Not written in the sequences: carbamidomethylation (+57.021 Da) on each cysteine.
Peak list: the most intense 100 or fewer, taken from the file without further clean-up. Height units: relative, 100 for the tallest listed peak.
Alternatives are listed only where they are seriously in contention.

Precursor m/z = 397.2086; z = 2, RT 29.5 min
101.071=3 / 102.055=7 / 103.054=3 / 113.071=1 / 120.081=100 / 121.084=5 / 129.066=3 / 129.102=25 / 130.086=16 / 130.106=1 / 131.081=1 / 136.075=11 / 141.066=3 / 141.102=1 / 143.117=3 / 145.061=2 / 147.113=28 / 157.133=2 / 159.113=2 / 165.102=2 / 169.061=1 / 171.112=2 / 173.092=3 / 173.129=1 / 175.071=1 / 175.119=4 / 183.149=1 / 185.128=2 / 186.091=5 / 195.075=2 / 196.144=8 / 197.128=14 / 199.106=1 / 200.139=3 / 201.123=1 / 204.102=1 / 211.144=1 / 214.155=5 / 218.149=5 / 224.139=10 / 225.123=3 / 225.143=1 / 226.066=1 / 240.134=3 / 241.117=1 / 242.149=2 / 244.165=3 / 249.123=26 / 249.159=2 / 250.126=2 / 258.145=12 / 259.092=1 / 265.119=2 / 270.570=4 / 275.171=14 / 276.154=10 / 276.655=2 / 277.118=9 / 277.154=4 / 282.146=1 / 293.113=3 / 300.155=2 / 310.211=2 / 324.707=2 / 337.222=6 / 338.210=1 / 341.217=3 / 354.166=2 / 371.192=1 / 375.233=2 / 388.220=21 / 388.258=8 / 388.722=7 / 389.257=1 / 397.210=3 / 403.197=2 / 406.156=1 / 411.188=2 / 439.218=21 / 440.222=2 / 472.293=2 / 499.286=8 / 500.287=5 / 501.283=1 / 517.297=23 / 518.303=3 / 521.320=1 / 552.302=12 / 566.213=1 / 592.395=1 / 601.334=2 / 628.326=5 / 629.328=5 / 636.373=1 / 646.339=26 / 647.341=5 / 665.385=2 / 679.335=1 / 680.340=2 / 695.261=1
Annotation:
147.113  y1 +K
218.149  y2 +A
275.171  y3 +G
388.258  y4 +L
517.297  y5 +E
646.339  y6 +E
277.118  b2 +FE
406.156  b3 +E
129.102  y1-H2O
130.086  y1-NH3
200.139  y2-H2O
201.123  y2-NH3
258.145  y3-NH3
499.286  y5-H2O
628.326  y6-H2O
249.123  a2
397.210  parent(2+)
101.071  int GA-CO
129.066  int GA
143.117  int LG-CO
171.112  int LG
242.149  int LGA
259.092  int EE
282.146  int ELG-H2O
300.155  int ELG
371.192  int ELGA
102.055  imm. E
120.081  imm. F
121.084  imm. F isotope
130.106  y1-H2O isotope
250.126  a2 isotope
389.257  y4 isotope
500.287  y5-H2O isotope
518.303  y5 isotope
647.341  y6 isotope
Leading candidate: FEELGAK, probability 99%
Modified residues: none; Chemical formula: C36H56N8O12; Theoretical neutral mass: 792.4018 Da; Precursor mass error: +1.1 ppm; Bond coverage: 6 of 6; Protein match: Phospholipase A1 (AXG93_223s1230, A0A176W5H7); Position in protein: 416-422; Species: Marchantia polymorpha

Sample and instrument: The sample was obtained from Marchantia polymorpha. Conditions of this sample: run type: fraction series; material: thallus with rhizoids; pooled conditions: Tak-1, Tak-2, Mpfer-1, Mpmri-1; extract: strong cation exchange fractionation; fraction: SCX fraction 5. Digested with trypsin. Which instrument and fragmentation? Q Exactive Plus and HCD.